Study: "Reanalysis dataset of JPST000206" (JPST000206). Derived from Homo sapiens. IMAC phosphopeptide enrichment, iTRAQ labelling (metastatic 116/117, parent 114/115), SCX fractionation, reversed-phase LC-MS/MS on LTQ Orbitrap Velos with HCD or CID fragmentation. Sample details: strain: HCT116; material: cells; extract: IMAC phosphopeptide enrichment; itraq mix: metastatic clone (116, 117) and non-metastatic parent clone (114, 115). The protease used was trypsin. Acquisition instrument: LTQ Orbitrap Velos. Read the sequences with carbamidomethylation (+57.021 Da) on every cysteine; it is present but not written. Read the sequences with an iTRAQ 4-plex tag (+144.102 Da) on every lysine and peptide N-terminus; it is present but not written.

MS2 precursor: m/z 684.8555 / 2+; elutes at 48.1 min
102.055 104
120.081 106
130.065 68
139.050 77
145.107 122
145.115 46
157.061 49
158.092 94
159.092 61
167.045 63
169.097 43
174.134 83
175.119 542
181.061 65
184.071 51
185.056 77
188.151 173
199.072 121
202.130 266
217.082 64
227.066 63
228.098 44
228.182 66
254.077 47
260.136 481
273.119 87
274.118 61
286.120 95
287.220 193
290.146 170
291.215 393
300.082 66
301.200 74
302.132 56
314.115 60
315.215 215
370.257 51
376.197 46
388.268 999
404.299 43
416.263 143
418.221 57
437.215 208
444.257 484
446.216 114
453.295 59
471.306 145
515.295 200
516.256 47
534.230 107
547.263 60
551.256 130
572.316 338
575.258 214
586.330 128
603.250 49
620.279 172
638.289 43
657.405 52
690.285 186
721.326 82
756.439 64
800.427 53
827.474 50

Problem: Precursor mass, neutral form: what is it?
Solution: (m/z − 1.00728) × 2 = 1367.696 Da.

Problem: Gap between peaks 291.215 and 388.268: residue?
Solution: The gap comes to 97.053. The residue that fits is proline (P), residue mass 97.053.

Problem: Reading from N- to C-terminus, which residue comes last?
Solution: It is lysine (K).

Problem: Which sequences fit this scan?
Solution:
- GLEAGLDT[Phospho]PK - almost certain

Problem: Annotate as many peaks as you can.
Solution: 291.215 (y1); 388.268 (y2); 202.130 (b1); 315.215 (b2); 444.257 (b3); 515.295 (b4); 572.316 (b5); 800.427 (b7); 370.257 (y2-H2O); 471.306 (y3-H3PO4); 586.330 (y4-H3PO4); 756.439 (y6-H3PO4); 827.474 (y7-H3PO4); 174.134 (a1); 287.220 (a2); 416.263 (a3); 102.055 (imm E)

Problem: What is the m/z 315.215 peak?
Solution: The ion at m/z 315.215 is b2, corresponding to the first 2 residues (GL), charge 1+.

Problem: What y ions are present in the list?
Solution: y1 and y2.

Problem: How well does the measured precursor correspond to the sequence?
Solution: Theory gives m/z 684.8543; the error is then +1.7 ppm.

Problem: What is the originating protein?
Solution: Protein phosphatase 1 regulatory subunit 29 (ELFN2, Q5R3F8), residues 486 to 495.